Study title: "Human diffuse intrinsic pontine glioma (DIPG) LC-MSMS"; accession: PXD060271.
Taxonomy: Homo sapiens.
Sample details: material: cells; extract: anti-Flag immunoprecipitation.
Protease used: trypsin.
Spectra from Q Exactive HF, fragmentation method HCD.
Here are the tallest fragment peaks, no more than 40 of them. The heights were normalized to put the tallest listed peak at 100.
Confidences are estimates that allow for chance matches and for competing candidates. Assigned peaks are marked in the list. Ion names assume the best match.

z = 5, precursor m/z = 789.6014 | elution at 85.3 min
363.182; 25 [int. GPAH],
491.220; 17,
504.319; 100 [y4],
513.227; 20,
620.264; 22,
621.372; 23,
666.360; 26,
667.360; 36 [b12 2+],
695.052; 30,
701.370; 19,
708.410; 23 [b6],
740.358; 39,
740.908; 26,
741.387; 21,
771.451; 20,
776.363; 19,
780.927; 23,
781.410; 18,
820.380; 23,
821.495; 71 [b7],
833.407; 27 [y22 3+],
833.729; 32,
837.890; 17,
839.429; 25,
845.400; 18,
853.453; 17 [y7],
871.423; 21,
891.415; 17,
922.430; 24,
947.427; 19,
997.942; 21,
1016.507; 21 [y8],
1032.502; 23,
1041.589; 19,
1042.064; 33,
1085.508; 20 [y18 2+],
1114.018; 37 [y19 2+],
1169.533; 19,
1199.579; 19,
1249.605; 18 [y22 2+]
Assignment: TVKHELLPSVNDITAVGPAHFYATNDHYFSDPFLK (0.90)
Modifications: none
Molecular formula: C183H267N45O53
Theoretical neutral mass: 3942.9581 Da
Precursor mass error: +3.2 ppm
Protein match: Serum paraoxonase/arylesterase 2 (PON2, Q15165)
Position in protein: 157-191
Stretches of unproven order: T1-L6, P8-D12, T14-V16, P18-H27, F29-D31, P32-K35